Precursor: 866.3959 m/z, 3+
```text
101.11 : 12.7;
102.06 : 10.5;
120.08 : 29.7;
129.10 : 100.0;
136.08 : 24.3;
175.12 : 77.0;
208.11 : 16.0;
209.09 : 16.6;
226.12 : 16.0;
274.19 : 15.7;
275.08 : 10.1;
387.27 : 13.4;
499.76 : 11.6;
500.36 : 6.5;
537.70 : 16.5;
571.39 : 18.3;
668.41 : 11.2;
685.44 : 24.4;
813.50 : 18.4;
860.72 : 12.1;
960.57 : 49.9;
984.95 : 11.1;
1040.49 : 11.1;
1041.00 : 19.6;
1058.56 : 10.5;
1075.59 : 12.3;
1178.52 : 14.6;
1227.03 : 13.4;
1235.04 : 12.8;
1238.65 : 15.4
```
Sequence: KNC[Carbamidomethyl]DLFEEVGEYDFQNALIVR with a calcium ion in place of two protons (+37.947 Da) (unlocalised) (90%)
Protein: Albumin (ALB, P35747)
Position in protein: 413-433
Organism: Equus caballus
Peak labels:
101.11,a1
102.06,imm E
120.08,imm F
136.08,imm Y
175.12,y1
226.12,b2-NH3
274.19,y2
275.08,internal NC[Carbamidomethyl]
387.27,y3
500.36,y4
537.70,b8^2
571.39,y5
668.41,y6-NH3
685.44,y6
813.50,y7
860.72,p-NH3^3
960.57,y8
1040.49,y17^2
1041.00,y17^2 13C
1058.56,y9-NH3
1075.59,y9
1235.04,y20^2
1238.65,y10

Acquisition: The analysed material came from Equus caballus. Experimental condition: material: synovial fluid; extract: native (no depletion). The enzyme used for digestion was trypsin. Spectra from Q Exactive.